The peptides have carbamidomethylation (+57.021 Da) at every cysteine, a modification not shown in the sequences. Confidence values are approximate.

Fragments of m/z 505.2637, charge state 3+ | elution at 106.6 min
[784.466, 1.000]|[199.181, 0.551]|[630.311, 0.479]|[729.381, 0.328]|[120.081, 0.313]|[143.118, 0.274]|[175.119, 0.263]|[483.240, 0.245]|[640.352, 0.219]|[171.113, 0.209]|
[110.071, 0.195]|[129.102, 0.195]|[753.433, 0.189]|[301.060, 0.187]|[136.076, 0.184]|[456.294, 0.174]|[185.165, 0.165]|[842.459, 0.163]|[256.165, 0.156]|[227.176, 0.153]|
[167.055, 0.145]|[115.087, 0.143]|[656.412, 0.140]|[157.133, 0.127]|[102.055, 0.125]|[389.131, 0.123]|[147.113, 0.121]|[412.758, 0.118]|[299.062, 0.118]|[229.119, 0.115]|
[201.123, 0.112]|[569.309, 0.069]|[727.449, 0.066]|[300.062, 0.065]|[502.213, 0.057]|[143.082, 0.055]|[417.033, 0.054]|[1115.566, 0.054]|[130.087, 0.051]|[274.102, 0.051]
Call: VALDSDALVFGGHGR
Certainty: secure, 99%
Modifications: none
Monoisotopic mass: 1512.7685 Da
Precursor mass error: +0.5 ppm
Explained intensity: 36%
Cleavages seen: 7 of 14
Precursor neutral mass: 1512.769 Da
Peak assignments:
175.119 y1 +R
483.240 y5
630.311 y6 +F
729.381 y7 +V
842.459 y8 +L
1115.566 y11 +SDA
171.113 b2 +VA
143.118 a2
274.102 SDA internal
389.131 DSDA internal
110.071 immonium H
120.081 immonium F

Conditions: The digest was prepared with trypsin. Spectra were acquired on Q Exactive.